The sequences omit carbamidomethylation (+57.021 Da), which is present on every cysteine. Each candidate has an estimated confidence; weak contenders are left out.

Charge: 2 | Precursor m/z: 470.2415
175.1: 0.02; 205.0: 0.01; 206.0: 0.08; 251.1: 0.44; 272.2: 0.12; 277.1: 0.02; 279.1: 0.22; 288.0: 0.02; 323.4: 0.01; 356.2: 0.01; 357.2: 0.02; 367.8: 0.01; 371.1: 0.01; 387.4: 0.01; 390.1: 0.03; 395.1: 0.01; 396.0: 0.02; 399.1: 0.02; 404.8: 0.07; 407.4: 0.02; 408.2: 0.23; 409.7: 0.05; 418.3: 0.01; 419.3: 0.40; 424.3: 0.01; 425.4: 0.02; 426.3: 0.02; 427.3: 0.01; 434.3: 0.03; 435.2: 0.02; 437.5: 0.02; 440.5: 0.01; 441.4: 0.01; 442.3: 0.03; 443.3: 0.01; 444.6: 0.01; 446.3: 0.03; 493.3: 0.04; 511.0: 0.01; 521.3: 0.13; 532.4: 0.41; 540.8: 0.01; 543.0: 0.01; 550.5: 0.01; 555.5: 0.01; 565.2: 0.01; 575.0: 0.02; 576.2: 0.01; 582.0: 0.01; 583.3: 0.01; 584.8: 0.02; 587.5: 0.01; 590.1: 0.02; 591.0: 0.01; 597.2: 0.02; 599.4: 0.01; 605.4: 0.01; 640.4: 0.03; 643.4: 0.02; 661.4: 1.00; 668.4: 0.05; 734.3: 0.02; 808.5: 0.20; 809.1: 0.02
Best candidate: MFELFPR
Reliability: confident
Molecular formula: C45H66N10O10S
Mass error: +0.0 ppm
Intensity explained: 80%
Bond coverage: 5 of 6
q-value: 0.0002
Residues the ladder does not order: P6-R7
Peaks accounted for: 251.1 = a(2), 272.2 = y(2), 279.1 = b(2), 390.1 = b(3)-18, 404.8 = y(6)(2+), 408.2 = b(3), 419.3 = y(3), 493.3 = a(4), 521.3 = b(4), 532.4 = y(4), 640.4 = a(5), 643.4 = y(5)-18, 661.4 = y(5), 668.4 = b(5), 808.5 = y(6)

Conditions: Proteolysis was carried out with trypsin. The fragment scans are low resolution (about ±0.5 m/z).